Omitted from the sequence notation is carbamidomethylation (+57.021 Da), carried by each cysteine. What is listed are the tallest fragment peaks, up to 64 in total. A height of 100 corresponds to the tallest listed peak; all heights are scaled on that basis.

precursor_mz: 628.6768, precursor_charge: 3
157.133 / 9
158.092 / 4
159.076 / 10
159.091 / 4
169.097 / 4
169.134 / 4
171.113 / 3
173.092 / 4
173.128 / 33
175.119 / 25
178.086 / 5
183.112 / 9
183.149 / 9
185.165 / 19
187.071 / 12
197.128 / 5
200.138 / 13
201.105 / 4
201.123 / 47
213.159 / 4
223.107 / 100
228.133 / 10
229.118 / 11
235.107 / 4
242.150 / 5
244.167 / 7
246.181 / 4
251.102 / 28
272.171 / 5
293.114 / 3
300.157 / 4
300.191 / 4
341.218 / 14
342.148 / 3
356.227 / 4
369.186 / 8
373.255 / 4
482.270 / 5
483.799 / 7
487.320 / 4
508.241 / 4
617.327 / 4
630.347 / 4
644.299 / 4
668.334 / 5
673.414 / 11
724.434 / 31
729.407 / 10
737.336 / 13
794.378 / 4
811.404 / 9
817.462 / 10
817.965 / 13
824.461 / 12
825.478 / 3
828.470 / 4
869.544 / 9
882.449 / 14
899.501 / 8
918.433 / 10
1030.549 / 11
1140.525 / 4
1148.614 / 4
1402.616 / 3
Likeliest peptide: SYADPDRLPPVSVLQVK - 0.90
Monoisotopic mass: 1883.0153 Da
Cleavages seen: 7 of 16
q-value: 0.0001
From protein: Ribonuclease R (rnr, Q5LN82)
Species: Ruegeria pomeroyi
Residues whose order the peaks leave open: S1-Y2, A3-D4, P5-L8, P10-V11, S12-V13, L14-Q15, V16-K17
Marked peaks: {"a2": 223.11, "y4++": 244.17, "y2": 246.18, "b2": 251.10, "int. SVL": 300.19, "int. VLQ": 341.22, "y3-H2O": 356.23, "int. PDR": 369.19, "int. PDRL": 482.27, "y9++": 483.80, "y4": 487.32, "b9++": 508.24, "y6": 673.41, "y13++": 724.43, "b15-NH3++": 811.40, "y15++": 817.46, "y15++ isotope": 817.97, "y8": 869.54, "b8": 918.43}

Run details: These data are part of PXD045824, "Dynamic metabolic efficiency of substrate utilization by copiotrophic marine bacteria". Species listed for the study: Alteromonas macleodii and Ruegeria pomeroyi DSS-3. The sample: strain: DSS-3; material: cells; medium: acetate. The proteins had been digested by trypsin. Tandem mass spectra were obtained on Orbitrap Fusion.